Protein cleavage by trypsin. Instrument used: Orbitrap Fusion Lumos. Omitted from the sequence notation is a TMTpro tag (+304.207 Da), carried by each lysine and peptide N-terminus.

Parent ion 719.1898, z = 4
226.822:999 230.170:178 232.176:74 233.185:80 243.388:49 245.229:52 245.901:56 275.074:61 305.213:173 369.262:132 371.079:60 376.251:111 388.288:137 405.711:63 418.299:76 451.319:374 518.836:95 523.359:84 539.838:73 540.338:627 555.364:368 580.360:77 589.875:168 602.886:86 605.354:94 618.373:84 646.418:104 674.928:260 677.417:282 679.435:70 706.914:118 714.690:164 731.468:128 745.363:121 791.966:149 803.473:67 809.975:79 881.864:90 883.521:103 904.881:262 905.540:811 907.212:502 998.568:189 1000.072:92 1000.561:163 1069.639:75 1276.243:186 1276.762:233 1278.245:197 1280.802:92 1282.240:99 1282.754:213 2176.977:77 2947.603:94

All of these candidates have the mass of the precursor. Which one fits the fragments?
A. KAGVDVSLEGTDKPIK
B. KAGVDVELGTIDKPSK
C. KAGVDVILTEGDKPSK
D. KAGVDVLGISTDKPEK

Answer: D, KAGVDVLGISTDKPEK.

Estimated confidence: high
Explained peaks: 451.319 -> y1 | 580.360 -> y2 | 677.417 -> y3 | 555.364 -> y4^2+ | 706.914 -> y7^2+ | 791.966 -> y9^2+ | 369.262 -> b1^2+ | 540.338 -> b5^2+ | 589.875 -> b6^2+ | 646.418 -> b7^2+ | 674.928 -> b8^2+ | 731.468 -> b9^2+ | 714.690 -> prec-H2O^4+ | 305.213 -> intact tag